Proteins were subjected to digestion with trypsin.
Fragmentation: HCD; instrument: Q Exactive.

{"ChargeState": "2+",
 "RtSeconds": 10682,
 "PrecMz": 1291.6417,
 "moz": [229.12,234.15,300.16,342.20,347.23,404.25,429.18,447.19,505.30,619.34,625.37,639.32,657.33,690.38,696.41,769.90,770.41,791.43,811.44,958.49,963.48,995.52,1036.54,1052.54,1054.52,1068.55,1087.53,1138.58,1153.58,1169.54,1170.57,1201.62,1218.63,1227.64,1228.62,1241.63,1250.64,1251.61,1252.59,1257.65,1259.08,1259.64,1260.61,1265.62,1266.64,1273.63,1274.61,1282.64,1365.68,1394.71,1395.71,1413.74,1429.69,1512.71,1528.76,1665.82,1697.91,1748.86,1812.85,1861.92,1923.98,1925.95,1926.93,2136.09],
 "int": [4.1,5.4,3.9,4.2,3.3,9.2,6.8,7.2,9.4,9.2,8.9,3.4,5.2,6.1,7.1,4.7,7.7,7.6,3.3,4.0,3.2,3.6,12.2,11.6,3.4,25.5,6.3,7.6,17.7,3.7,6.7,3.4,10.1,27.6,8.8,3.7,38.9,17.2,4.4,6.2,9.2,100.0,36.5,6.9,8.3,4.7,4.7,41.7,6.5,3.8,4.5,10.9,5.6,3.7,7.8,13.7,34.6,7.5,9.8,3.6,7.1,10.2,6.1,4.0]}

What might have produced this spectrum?
ELGM(+15.99)PIIM(+15.99)HDFITGGFTANTGLSK (prob. 0.99)

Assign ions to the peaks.
precursor-CH4SO++ = 1259.64, precursor-H2O++ = 1282.64, y20++ = 1068.55, y12 = 1153.58, y16 = 1665.82, y20-CH4SO++ = 1036.54, y11 = 1052.54, y14 = 1413.74, y18 = 1925.95, y17 = 1812.85, y5 = 505.30, y6 = 619.34, y4 = 404.25, y15 = 1528.76, b7 = 770.41, y22-CH4SO++ = 1138.58, y8 = 791.43, y17-CH4SO = 1748.86, b4 = 447.19, b4-H2O = 429.18, y22++ = 1170.57, b12-CH4SO = 1365.68, y7 = 690.38, b12 = 1429.69, y2 = 234.15, b6 = 657.33, y20 = 2136.09, b3 = 300.16, b10 = 1169.54, y10 = 995.52, b6-H2O = 639.32, y3 = 347.23, y18++ = 963.48

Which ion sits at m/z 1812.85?
Ion y17 is the peak at m/z 1812.85: the last 17 residues (MHDFITGGFTANTGLSK), charge 1+.